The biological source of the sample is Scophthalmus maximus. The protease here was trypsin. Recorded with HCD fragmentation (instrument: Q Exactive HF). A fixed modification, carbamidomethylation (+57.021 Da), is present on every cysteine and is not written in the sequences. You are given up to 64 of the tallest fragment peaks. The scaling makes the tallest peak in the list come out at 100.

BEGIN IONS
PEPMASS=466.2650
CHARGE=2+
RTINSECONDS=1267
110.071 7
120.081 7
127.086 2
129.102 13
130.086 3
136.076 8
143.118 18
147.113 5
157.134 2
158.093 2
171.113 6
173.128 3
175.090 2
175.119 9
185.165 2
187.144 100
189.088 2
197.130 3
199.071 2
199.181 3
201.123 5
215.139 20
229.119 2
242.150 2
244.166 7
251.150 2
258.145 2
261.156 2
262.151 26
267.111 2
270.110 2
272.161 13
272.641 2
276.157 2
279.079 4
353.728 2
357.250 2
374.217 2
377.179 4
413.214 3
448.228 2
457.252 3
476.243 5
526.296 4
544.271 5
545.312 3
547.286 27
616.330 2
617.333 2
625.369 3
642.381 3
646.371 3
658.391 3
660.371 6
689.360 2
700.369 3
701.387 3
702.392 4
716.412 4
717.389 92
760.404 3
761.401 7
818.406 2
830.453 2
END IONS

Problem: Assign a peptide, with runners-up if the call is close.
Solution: TIGIAVDSR (99%)

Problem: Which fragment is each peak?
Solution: int(IG-CO) (143.12), y1-NH3 (158.09), int(IG) (171.11), y1 (175.12), a2 (187.14), b2-H2O (197.13), b2 (215.14), int(GIA) (242.15), a3 (244.17), y2 (262.15), b3 (272.16), y3 (377.18), y4 (476.24), y5 (547.29), y6 (660.37), y7-NH3 (700.37), y7 (717.39)

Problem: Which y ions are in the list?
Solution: y1, y2, y3, y4, y5, y6 and y7.